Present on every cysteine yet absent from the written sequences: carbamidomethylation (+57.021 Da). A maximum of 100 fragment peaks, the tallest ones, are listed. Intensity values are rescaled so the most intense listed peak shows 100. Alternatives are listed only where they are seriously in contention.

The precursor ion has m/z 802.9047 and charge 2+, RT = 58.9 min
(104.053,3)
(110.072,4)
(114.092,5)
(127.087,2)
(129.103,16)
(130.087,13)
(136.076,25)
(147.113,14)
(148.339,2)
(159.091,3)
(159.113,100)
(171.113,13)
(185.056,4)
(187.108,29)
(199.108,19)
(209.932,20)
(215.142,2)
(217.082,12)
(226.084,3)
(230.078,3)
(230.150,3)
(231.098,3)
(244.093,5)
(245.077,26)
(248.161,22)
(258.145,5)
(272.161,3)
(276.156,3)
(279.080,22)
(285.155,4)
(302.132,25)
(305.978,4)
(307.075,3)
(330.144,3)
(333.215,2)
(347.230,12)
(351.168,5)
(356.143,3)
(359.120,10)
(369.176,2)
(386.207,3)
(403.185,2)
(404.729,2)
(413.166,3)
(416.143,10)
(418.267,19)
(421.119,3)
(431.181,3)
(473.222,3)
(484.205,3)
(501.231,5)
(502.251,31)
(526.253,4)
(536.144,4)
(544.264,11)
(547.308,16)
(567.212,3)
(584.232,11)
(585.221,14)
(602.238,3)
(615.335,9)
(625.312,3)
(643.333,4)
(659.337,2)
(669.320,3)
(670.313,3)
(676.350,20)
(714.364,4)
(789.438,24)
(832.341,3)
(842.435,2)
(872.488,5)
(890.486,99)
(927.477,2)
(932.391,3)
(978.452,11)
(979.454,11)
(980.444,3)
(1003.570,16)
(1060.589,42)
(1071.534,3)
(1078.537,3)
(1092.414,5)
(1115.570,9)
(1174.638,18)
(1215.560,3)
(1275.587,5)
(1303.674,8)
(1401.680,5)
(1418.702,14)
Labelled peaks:
- a(2), 159.113
- y(8), 890.486
- y(10), 1060.589
- b(2), 187.108
- int. DE, 245.077
- b(3), 302.132
- y(7), 789.438
- y(2), 248.161
- y(6), 676.350
- y(4), 418.267
- y(11), 1174.638
- y(5), 547.308
- y(1)-H2O, 129.103
- y(9), 1003.570
- y(1), 147.113
- y(13), 1418.702
- b(6)-NH3, 585.221
- int. GI, 171.113
- y(1)-NH3, 130.087
- y(3), 347.230
- int. DE-CO, 217.082
- b(6)-H2O, 584.232
- int. DEN, 359.120
- int. DENG, 416.143
- y(12), 1303.674
- y(13)-NH3, 1401.680
- int. EN, 244.093
- int. NGI, 285.155
- y(12)-H2O 2+, 643.333
- int. EN-H2O, 226.084
- b(4), 431.181
- int. TLEE, 473.222
- y(2)-H2O, 230.150
- b(4)-H2O, 413.166
- b(6), 602.238
- int. GIT, 272.161
- int. NGIT, 386.207
- int. IT, 215.142
- a(4), 403.185
Likeliest peptide: SVDENGITLEEAVTK
Estimated confidence: firm, 99%
Molecular formula: C67H113N17O28
Theoretical neutral mass: 1603.7941 Da
Precursor mass error: +0.5 ppm
Intensity explained: 68%
Backbone bonds with an ion: 13 of 14
Protein's organism: Clostridioides difficile
Precursor neutral mass: 1603.795 Da
Residues the ladder does not order: S1-V2

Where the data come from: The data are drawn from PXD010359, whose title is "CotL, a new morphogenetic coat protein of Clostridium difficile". Derived from Clostridioides difficile 630. The study characterises CotL, a spore coat protein of Clostridioides difficile needed for assembly of the spore coat and exosporium. Shotgun proteomics of purified spores was used to identify spore proteins. Only one run, from strain 630 spores, is deposited here. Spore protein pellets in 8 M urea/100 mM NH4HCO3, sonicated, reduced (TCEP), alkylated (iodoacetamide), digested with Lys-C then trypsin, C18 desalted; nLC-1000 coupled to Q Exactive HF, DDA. The sample: strain: 630; material: spores; extract: total spore proteins, urea 8 M. The digestion used trypsin. Instrument: Q Exactive HF (fragmentation by HCD).